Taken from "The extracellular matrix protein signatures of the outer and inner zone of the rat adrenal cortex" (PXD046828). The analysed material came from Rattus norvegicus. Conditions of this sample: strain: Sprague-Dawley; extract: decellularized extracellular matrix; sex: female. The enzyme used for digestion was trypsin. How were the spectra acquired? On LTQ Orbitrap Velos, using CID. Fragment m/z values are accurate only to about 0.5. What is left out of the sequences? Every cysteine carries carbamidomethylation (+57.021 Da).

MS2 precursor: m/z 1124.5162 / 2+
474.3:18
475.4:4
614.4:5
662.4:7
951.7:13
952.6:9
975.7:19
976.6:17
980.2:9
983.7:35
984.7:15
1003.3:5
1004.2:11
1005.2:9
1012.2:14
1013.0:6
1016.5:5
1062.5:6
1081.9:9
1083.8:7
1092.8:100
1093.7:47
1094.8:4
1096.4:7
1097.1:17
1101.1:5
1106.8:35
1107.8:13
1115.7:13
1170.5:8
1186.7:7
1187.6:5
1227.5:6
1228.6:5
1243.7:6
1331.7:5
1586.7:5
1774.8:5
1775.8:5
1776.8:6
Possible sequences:
1) GPAGPP[Oxidation]GPP[Oxidation]GTSGP[Oxidation]P[Oxidation]GLQGMP[Oxidation]GER, 0.15
2) GPAGPP[Oxidation]GP[Oxidation]P[Oxidation]GTSGPP[Oxidation]GLQGMP[Oxidation]GER, 0.10
3) GPAGP[Oxidation]P[Oxidation]GPP[Oxidation]GTSGPP[Oxidation]GLQGMP[Oxidation]GER, 0.05
4) none of these, 0.70
Positional isomers that this scan does not fully resolve.
Neutral mass: 2247.018 Da
Ion assignments for the first candidate:
474.3:18 [y_4]
475.4:4 [n/a]
614.4:5 [n/a]
662.4:7 [y_6]
951.7:13 [n/a]
952.6:9 [n/a]
975.7:19 [n/a]
976.6:17 [n/a]
980.2:9 [n/a]
983.7:35 [y_20^2+]
984.7:15 [n/a]
1003.3:5 [n/a]
1004.2:11 [n/a]
1005.2:9 [n/a]
1012.2:14 [y_21^2+]
1013.0:6 [n/a]
1016.5:5 [n/a]
1062.5:6 [b_13]
1081.9:9 [n/a]
1083.8:7 [n/a]
1092.8:100 [n/a]
1093.7:47 [n/a]
1094.8:4 [n/a]
1096.4:7 [y_23^2+]
1097.1:17 [n/a]
1101.1:5 [n/a]
1106.8:35 [n/a]
1107.8:13 [n/a]
1115.7:13 [prec-18^2+]
1170.5:8 [n/a]
1186.7:7 [y_11]
1187.6:5 [y_11 iso1]
1227.5:6 [n/a]
1228.6:5 [n/a]
1243.7:6 [y_12]
1331.7:5 [n/a]
1586.7:5 [b_18]
1774.8:5 [b_20]
1775.8:5 [b_20 iso1]
1776.8:6 [n/a]